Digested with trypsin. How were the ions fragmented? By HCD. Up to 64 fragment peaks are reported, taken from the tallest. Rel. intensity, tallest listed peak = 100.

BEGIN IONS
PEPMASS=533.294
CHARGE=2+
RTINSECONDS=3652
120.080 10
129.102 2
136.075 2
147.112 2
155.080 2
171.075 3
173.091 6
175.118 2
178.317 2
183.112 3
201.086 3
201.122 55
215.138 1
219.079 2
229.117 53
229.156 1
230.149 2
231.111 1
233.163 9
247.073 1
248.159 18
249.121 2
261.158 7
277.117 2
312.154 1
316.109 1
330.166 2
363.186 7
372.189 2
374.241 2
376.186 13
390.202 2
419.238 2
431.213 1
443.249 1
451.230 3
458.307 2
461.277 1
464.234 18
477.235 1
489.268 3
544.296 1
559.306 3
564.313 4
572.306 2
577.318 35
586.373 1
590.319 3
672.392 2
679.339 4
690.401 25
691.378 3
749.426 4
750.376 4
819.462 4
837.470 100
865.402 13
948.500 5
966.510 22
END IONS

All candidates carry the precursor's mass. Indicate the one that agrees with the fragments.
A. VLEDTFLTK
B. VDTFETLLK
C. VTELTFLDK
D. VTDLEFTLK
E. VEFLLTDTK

Answer: E

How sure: secure
Matched peaks: 120.080 immonium F, 129.102 y1-H2O, 147.112 y1, 201.122 a2, 215.138 internal LT, 229.117 b2, 230.149 y2-H2O, 233.163 internal FL-CO, 248.159 y2, 249.121 internal EF-CO, 261.158 internal FL, 277.117 internal EF, 312.154 internal LTD-H2O, 330.166 internal LTD, 363.186 y3, 372.189 internal EFL-H2O, 374.241 internal FLL, 376.186 b3, 390.202 internal EFL, 419.238 y7++, 431.213 internal LTDT, 443.249 internal LLTD, 461.277 a4, 464.234 y4, 489.268 b4, 559.306 y5-H2O, 577.318 y5, 672.392 y6-H2O, 690.401 y6, 819.462 y7-H2O, 837.470 y7, 948.500 y8-H2O, 966.510 y8